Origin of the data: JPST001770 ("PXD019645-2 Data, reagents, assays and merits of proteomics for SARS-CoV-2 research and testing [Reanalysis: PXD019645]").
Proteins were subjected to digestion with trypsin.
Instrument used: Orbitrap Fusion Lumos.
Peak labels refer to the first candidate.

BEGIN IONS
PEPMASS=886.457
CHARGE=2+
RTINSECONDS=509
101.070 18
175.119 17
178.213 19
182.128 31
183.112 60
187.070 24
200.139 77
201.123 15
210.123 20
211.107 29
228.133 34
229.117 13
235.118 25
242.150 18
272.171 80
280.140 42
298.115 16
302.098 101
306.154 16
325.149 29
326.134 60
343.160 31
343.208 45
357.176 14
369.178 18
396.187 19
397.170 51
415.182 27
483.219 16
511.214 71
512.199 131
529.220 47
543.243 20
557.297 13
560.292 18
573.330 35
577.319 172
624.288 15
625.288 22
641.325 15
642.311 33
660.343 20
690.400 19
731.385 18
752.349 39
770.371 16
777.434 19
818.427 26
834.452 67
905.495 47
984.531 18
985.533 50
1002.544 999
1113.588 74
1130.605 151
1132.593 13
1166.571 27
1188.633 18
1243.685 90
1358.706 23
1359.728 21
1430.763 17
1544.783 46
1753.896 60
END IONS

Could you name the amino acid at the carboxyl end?
Arginine, symbol R.

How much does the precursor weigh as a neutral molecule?
A neutral mass of 1770.899 Da follows from (m/z − 1.00728) × 2.

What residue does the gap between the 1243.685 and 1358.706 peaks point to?
Taking the difference yields 115.021, in agreement with aspartate (D), residue mass 115.027.

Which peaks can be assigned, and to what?
a1 101.07
y1 175.12
internal-SL-H2O 183.11
internal-DA 187.07
a2 200.14
internal-SL 201.12
b2-H2O 210.12
b2-NH3 211.11
b2 228.13
internal-DL 229.12
internal-PH 235.12
internal-LQ 242.15
y2 272.17
internal-DAD 302.10
internal-PHA 306.15
b3-H2O 325.15
b3-NH3 326.13
b3 343.16
y3 343.21
internal-DLQ 357.18
b4-H2O 396.19
b4-NH3 397.17
internal-DADL 415.18
b5-H2O 511.21
b5-NH3 512.20
b5 529.22
y11-NH3²⁺ 557.30
y5-NH3 560.29
y5 577.32
b6-H2O 624.29
b6-NH3 625.29
b6 642.31
y6 690.40
b7-H2O 752.35
b7 770.37
y7 777.43
y8 834.45
y9 905.50
y10-H2O 984.53
y10-NH3 985.53
y10 1002.54
y11-NH3 1113.59
y11 1130.61
y12 1243.69
y13 1358.71
y15 1544.78

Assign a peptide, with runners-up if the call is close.
* QVDADLQPAGSLPHAPR	99%

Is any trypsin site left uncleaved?
There are none.